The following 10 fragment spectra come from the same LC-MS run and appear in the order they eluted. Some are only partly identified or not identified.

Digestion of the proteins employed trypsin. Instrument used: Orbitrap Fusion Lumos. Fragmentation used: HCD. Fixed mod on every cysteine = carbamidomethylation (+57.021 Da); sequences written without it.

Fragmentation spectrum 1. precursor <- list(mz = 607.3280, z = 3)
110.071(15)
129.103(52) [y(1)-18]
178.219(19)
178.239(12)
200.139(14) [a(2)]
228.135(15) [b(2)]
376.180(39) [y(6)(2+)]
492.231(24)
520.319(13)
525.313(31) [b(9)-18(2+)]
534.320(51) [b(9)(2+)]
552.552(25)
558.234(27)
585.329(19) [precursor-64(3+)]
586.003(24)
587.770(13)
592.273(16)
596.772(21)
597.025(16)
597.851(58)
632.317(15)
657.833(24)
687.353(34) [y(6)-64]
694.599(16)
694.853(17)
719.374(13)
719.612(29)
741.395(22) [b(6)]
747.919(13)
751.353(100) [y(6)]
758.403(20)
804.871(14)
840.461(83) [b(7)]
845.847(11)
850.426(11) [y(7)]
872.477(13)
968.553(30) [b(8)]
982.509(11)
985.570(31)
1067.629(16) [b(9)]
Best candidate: LNEREVVKVPM[Oxidation]MQTK selected as M+2
Certainty: low, 45%
Not ruled out: LNEREVVKVPMM[Oxidation]QTK selected as M+2 (low, 40%)

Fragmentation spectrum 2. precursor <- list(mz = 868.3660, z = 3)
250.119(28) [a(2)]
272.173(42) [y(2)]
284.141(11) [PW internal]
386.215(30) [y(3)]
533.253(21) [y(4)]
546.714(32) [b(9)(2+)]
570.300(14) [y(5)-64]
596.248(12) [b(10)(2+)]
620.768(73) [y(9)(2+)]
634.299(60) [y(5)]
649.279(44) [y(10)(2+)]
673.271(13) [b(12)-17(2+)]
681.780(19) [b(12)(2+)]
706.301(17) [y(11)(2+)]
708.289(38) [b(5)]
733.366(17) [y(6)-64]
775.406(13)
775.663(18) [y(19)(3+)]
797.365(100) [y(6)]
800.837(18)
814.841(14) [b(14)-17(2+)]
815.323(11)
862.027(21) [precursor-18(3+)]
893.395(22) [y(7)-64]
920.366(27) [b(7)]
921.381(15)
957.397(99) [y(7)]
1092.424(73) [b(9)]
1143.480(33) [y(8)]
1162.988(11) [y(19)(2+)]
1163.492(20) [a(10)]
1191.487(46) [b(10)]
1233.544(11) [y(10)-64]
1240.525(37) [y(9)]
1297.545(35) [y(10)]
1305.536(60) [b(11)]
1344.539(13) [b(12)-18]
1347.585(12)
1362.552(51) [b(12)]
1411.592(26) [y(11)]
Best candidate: NYCRNPDGDVNGPWCYTM[Oxidation]NPR selected as M+1
Certainty: very high, 99%
Backbone bonds with an ion: 14 of 20
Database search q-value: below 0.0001
Residues the ladder does not order: N1-Y2, C3-N5, P6-D7, G8-D9, P20-R21

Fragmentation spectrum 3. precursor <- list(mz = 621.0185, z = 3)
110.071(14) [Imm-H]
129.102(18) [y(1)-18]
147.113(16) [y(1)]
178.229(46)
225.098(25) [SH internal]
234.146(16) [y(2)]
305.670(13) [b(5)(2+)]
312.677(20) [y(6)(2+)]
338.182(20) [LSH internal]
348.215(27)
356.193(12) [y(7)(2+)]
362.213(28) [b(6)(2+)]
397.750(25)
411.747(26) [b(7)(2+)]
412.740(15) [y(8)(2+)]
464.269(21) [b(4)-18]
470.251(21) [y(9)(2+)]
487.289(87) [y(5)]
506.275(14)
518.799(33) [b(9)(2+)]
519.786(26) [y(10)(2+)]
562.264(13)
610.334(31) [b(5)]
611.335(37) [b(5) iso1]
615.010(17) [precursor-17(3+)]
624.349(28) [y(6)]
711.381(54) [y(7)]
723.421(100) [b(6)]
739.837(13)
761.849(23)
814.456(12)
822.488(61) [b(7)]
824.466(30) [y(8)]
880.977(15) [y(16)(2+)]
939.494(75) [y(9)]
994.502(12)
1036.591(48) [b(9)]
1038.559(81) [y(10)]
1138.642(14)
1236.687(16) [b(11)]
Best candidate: VPREQIVVDLSHPGVSK selected as M+1
Certainty: very high, 99%
Backbone bonds with an ion: 11 of 16
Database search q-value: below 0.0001
Residues the ladder does not order: P2-Q5, P13-V15

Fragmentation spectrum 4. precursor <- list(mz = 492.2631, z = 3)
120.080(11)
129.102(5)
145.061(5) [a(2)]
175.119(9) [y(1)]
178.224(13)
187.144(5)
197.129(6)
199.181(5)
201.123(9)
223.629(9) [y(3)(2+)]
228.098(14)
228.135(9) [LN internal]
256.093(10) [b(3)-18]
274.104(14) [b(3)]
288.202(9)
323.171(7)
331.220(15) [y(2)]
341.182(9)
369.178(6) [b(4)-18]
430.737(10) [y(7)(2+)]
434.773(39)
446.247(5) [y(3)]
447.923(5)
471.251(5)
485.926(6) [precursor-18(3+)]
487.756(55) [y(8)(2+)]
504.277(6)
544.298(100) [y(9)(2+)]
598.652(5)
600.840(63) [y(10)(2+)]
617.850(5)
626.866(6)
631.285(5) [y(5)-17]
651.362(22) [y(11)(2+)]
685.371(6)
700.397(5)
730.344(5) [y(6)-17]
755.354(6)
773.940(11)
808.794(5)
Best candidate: DGTLLNLVSDDRR selected as M+1
Certainty: very high, 99%
Backbone bonds with an ion: 8 of 12
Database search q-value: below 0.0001
Residues the ladder does not order: D1-G2, L7-D10

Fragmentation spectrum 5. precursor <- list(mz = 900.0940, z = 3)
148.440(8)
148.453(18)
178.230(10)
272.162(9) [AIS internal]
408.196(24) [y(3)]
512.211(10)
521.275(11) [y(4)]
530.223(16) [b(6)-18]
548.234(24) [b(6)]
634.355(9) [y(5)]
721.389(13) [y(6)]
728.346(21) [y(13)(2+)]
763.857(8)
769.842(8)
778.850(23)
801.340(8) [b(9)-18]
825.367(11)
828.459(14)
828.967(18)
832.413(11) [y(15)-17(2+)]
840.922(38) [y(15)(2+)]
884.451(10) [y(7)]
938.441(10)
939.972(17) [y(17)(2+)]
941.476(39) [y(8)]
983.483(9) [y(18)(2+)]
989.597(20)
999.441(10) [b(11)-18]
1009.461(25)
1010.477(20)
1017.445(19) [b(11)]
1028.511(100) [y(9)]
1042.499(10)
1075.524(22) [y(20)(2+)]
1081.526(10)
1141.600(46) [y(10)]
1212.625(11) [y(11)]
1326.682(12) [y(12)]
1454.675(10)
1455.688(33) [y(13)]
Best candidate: TSQSGSPSSPTPQENAISGYSLLTCK selected as M+1
Certainty: very high, 99%
Backbone bonds with an ion: 15 of 25
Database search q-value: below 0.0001
Residues the ladder does not order: T1-S6, P7-S8, P10-T11, P12-Q13, T24-K26

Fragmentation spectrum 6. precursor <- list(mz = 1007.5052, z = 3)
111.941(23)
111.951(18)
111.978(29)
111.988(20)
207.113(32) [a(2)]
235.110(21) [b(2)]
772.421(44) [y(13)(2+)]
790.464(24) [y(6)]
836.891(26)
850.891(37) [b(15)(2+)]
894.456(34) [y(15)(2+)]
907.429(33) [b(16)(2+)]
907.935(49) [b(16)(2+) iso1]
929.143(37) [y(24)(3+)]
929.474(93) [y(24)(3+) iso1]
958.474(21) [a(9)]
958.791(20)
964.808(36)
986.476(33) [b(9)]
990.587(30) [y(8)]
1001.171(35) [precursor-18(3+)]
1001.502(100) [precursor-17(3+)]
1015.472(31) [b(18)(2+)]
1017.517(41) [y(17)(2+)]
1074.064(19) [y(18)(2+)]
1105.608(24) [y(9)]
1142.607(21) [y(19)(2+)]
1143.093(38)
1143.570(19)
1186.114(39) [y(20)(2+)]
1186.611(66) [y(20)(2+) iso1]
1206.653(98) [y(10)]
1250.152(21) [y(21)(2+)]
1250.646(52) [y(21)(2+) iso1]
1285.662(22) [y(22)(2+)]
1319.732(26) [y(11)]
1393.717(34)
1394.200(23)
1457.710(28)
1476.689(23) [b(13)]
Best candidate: SFSQAQSHIFVEDSHITDSLTWLSRK selected as M+1
Certainty: very high, 99%
Backbone bonds with an ion: 14 of 25
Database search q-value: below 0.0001
Residues the ladder does not order: S1-F2, S3-Q4, F10-V11, E12-D13, S14-H15, S19-L20, T21-K26

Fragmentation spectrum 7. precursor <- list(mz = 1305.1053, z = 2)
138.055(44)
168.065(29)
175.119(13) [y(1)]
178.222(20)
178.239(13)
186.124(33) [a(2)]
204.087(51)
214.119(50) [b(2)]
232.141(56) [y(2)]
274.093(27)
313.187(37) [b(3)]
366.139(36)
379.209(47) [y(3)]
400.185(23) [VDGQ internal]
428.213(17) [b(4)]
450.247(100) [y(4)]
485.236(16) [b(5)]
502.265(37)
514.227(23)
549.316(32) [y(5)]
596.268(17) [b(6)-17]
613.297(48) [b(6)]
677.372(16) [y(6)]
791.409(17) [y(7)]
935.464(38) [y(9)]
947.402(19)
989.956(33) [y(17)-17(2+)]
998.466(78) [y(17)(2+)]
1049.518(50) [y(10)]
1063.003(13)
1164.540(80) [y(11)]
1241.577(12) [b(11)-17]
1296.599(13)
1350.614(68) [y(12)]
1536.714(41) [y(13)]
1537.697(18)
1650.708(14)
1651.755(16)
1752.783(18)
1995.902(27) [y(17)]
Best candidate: NVVDGQPFTNWWDNGSNQVAFGR selected as M+1
Certainty: very high, 99%
Backbone bonds with an ion: 17 of 22
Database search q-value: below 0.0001
Residues the ladder does not order: N1-V2, P7-N10, G15-S16

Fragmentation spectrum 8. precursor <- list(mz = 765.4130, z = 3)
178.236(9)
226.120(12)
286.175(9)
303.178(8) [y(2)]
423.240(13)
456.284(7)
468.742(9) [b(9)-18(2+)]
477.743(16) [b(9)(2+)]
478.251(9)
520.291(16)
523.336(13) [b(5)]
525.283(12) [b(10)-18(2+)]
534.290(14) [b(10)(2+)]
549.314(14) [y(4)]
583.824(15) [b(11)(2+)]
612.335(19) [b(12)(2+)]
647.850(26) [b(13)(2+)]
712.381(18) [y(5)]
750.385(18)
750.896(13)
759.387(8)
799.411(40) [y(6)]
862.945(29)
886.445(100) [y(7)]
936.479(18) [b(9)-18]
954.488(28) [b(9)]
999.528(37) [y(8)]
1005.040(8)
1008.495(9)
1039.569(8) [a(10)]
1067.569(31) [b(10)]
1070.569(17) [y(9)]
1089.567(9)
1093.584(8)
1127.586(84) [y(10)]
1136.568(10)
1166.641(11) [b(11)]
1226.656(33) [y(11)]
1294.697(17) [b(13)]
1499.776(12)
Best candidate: LGRPVPSCSIVGAISSYFVQR selected as M+1
Certainty: very high, 99%
Backbone bonds with an ion: 11 of 20
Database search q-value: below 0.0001
Residues the ladder does not order: L1-V5, P6-S9, F18-V19, Q20-R21

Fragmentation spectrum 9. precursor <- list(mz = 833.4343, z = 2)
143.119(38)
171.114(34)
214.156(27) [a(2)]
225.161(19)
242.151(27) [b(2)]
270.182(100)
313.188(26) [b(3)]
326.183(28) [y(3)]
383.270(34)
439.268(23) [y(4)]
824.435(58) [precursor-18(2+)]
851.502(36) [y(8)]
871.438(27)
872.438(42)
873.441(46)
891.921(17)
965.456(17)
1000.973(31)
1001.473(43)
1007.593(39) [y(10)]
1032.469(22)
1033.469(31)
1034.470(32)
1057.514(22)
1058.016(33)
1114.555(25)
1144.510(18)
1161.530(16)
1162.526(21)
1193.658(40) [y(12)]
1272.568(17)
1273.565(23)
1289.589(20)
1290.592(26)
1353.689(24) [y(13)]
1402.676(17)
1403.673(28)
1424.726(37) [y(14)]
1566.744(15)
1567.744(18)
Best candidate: QLACGEGVADLIIGHL
Certainty: high, 90%
Backbone bonds with an ion: 7 of 15
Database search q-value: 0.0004
Residues the ladder does not order: Q1-L2, G5-E6, G7-V8, A9-I12, G14-L16

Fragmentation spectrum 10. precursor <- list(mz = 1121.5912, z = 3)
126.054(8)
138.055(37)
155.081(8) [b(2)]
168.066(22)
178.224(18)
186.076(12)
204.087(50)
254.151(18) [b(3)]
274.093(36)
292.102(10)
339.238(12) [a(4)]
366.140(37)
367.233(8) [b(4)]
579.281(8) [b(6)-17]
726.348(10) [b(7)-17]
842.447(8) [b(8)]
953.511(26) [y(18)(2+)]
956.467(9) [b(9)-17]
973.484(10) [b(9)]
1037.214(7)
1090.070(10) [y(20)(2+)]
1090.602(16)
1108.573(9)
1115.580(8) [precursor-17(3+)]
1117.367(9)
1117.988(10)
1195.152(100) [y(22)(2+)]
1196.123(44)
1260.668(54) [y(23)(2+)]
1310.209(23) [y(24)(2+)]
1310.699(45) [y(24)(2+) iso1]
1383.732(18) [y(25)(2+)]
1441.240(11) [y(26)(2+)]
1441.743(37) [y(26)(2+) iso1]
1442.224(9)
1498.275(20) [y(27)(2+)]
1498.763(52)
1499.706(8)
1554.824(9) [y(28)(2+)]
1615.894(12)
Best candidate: GPVLNDFVMPICLPQRPPEEGAVVIVSGWGK selected as M+1
Certainty: high, 90%
Backbone bonds with an ion: 10 of 30
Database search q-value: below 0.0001
Residues the ladder does not order: G1-P2, P10-I11, C12-L13, P14-K31